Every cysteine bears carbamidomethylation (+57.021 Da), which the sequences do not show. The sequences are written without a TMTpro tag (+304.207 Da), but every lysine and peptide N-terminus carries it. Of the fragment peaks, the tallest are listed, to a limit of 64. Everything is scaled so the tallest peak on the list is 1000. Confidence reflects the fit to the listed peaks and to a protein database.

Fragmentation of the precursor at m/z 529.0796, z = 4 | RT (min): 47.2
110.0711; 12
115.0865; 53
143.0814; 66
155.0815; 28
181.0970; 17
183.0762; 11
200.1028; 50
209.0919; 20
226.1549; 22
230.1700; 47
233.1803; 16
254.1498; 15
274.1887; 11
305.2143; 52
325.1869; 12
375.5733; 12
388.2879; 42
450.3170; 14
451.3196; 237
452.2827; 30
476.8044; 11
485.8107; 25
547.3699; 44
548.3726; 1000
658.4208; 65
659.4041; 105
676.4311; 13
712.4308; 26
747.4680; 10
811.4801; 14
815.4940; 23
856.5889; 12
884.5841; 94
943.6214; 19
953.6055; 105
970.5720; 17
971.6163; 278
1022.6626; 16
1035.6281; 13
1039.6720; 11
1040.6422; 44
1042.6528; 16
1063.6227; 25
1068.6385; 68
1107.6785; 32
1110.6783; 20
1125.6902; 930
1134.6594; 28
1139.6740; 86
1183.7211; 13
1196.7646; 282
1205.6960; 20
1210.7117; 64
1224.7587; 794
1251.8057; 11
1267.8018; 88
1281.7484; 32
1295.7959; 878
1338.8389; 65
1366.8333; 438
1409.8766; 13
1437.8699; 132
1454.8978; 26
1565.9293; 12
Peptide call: FKSPGVAAAQPK
Estimated probability: 0.99
Other candidates: none
Modifications: only the fixed ones
Elemental formula: C79[13C]21H164N18[15N]6O24
Monoisotopic mass: 2112.2877 Da
Error: +0.8 ppm
Source protein: Electrogenic aspartate/glutamate antiporter SLC25A12, mitochondrial (Slc25a12, F1LX07)
Neutral mass: 2112.289 Da
Peak labels:
  115.0865 int(AA-CO)
  143.0814 int(AA)
  155.0815 int(PG)
  200.1028 int(AQ)
  254.1498 int(PGV)
  305.2143 whole tag
  325.1869 int(PGVA)
  451.3196 y1+
  452.2827 b1+
  548.3726 y2+
  658.4208 y3-H2O+
  659.4041 y3-NH3+
  676.4311 y3+
  747.4680 y4+
  856.5889 a2+
  884.5841 b2+
  943.6214 a3+
  953.6055 b3-H2O+
  971.6163 b3+
  1107.6785 b5-H2O+
  1125.6902 b5+
  1196.7646 a6+
  1224.7587 b6+
  1267.8018 a7+
  1295.7959 b7+
  1338.8389 a8+
  1366.8333 b8+
  1409.8766 a9+
  1437.8699 b9+
  1565.9293 b10+

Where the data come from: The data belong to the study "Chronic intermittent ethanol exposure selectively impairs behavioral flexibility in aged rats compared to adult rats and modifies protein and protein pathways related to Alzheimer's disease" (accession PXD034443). Species: Rattus norvegicus. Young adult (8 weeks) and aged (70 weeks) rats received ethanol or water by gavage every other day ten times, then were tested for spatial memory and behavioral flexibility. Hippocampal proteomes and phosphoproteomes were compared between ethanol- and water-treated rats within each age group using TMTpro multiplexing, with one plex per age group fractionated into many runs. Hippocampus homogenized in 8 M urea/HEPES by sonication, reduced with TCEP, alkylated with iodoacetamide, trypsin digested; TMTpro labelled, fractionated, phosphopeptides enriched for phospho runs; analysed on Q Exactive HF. Sample details: material: hippocampus; time: young adult (8 weeks old at start); tmt mix: ethanol gavage and water gavage rats; fraction: 22. Proteolysis: trypsin. The instrument used was Q Exactive HF.